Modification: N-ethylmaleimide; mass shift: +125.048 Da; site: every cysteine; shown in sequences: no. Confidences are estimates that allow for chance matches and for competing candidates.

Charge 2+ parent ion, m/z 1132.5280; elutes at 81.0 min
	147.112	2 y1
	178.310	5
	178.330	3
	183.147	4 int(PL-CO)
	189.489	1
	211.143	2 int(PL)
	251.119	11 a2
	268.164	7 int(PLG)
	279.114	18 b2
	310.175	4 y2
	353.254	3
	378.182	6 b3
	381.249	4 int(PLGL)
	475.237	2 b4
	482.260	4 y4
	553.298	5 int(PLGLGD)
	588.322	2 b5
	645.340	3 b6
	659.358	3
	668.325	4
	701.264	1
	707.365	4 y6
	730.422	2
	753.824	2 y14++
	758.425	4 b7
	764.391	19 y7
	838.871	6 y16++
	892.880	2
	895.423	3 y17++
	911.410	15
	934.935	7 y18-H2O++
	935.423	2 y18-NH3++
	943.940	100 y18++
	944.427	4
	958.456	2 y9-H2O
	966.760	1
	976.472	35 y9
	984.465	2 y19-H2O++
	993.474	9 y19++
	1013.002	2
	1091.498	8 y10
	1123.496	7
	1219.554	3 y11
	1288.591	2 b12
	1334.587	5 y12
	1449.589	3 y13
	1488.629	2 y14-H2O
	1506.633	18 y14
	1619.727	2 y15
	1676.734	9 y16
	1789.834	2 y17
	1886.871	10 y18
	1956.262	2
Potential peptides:
  MFVPLGLGDDQDPDGPQTAYK: 0.99
Molecular formula: C100H150N24O34S
Calculated monoisotopic mass: 2263.0467 Da
Matched intensity: 86%
Cleavages seen: 16 of 20
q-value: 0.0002
Observed mass: 2263.041 Da

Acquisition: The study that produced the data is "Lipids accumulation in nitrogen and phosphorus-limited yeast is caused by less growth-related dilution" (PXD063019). Organisms in this study: Yarrowia lipolytica and Rhodotorula toruloides. Protease: trypsin. Fragmentation: HCD.